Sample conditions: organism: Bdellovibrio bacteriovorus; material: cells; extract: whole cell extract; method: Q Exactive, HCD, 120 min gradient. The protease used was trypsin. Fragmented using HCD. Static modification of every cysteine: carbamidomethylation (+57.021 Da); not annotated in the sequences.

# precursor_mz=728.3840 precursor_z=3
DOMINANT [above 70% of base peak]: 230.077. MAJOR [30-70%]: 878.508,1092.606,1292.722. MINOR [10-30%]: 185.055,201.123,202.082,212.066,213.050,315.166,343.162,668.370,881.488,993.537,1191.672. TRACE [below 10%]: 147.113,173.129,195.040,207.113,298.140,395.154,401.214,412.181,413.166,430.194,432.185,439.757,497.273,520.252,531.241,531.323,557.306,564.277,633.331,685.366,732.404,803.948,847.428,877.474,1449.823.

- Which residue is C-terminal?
  It is lysine (K).

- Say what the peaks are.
  y1 = 147.113; int. IS-CO = 173.129; int. IS = 201.123; a2 = 202.082; b2-H2O = 212.066; b2-NH3 = 213.050; b2 = 230.077; a3 = 315.166; b3 = 343.162; b4-H2O = 412.181; b4-NH3 = 413.166; b4 = 430.194; y8++ = 439.757; y9++ = 497.273; int. PLHGD = 520.252; int. PLHGDI = 633.331; y6 = 668.370; y16++ = 803.948; y17++ = 877.474; y8 = 878.508; y9 = 993.537; y10 = 1092.606; y11 = 1191.672; y12 = 1292.722

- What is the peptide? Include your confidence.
  DNISFGTGVTVVDPLHGDIVK (99%)